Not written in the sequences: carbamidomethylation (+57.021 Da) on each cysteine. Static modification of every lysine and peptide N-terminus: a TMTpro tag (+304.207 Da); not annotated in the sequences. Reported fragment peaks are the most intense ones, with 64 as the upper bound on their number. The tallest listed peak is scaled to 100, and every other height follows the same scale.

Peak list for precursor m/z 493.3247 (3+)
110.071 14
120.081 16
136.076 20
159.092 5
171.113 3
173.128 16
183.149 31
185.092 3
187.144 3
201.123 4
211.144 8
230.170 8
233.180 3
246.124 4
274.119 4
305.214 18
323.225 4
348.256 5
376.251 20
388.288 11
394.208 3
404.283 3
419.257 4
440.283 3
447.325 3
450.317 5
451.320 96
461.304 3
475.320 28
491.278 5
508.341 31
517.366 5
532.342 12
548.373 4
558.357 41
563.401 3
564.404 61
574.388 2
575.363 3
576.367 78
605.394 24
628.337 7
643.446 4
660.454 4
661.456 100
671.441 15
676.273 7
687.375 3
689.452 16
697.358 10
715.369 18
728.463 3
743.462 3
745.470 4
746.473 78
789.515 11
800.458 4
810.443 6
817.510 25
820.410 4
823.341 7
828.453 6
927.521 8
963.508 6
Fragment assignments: 171.113 = internal LG; 173.128 = internal VT-CO; 183.149 = internal PL-CO; 201.123 = internal VT; 211.144 = internal PL; 305.214 = cleaved tag; 348.256 = a1; 376.251 = b1; 447.325 = a2; 451.320 = y1; 475.320 = b2; 548.373 = a3; 558.357 = b3-H2O; 564.404 = y2; 576.367 = b3; 643.446 = y3-H2O; 661.456 = y3; 671.441 = b4-H2O; 689.452 = b4; 728.463 = b5-H2O; 746.473 = b5; 789.515 = y5; 817.510 = b6
Proposed sequence: AVTLGAPLK
Estimated confidence: almost certain, 99%
Could also be: none close
Elemental formula: C56[13C]14H122N12[15N]4O17 | Precursor error: -0.2 ppm | Bond coverage: 8 of 8 | From protein: Metal transporter (Cnnm3, D4ACK7) | Location: 469-477 | Species: Rattus norvegicus

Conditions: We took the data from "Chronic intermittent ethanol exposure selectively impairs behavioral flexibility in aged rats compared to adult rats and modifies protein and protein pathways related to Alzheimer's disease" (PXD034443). The sample comes from Rattus norvegicus. Recorded for this sample: material: hippocampus; time: young adult (8 weeks old at start); tmt mix: ethanol gavage and water gavage rats; fraction: 18. Digestion enzyme: trypsin. These spectra were measured on Q Exactive HF.